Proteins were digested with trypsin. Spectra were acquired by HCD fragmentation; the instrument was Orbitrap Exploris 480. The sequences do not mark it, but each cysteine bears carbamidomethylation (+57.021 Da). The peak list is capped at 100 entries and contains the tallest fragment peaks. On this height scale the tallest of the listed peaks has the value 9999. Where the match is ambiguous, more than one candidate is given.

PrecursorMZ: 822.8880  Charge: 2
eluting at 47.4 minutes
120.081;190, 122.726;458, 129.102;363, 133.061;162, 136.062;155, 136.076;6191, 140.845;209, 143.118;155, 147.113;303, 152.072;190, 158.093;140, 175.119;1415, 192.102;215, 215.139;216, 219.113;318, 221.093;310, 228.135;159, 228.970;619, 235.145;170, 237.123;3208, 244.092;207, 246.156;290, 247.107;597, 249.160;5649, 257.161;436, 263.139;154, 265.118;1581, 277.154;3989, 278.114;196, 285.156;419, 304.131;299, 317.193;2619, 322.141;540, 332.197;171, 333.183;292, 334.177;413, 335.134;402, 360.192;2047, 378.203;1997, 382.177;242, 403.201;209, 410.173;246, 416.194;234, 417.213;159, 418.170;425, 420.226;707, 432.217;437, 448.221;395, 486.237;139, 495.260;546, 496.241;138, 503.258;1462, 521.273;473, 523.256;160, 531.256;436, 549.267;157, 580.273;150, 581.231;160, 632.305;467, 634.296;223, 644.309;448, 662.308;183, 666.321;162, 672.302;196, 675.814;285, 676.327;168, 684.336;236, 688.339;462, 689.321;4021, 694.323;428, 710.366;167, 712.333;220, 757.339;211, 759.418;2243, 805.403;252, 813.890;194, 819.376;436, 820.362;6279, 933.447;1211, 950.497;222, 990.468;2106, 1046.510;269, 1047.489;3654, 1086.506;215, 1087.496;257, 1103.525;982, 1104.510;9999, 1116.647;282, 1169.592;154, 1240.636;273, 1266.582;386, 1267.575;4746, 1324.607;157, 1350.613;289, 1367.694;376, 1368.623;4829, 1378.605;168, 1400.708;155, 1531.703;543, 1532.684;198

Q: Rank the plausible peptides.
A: {"IYTYGGGIMGQ[Deamidated]ADAAR": "99%"}

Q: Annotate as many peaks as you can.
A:
175.119 y1
246.156 y2
317.193 y3
432.217 y4
503.258 y5
632.305 y6
689.321 y7
820.362 y8
933.447 y9
990.468 y10
1047.489 y11
1104.510 y12
1267.575 y13
634.296 y13²⁺
1368.623 y14
277.154 b2
378.203 b3
712.333 b7
158.093 y1-NH3
672.302 y7-NH3
1086.506 y12-H2O
1350.613 y14-H2O
675.814 y14-H2O²⁺
757.339 y15-H2O²⁺
360.192 b3-H2O
523.256 b4-H2O
580.273 b5-H2O
694.323 b7-H2O
249.160 a2
684.336 a7
813.890 prec-H2O²⁺
221.093 internal-YG
228.135 internal-GGI
237.123 internal-YT-CO
247.107 internal-YT-H2O
265.118 internal-YT
278.114 internal-YGG
285.156 internal-GGGI
304.131 internal-TYG-H2O
322.141 internal-TYG
335.134 internal-YGGG
136.076 immonium Y

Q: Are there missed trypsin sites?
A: No.

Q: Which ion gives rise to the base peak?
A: Ion y12 is the peak at m/z 1104.510: the last 12 residues (GGGIMGQADAAR), charge 1+.

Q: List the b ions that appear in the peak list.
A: b2, b3 and b7.

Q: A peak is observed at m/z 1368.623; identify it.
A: m/z 1368.623 = y14; the last 14 residues (TYGGGIMGQADAAR), charge 1+.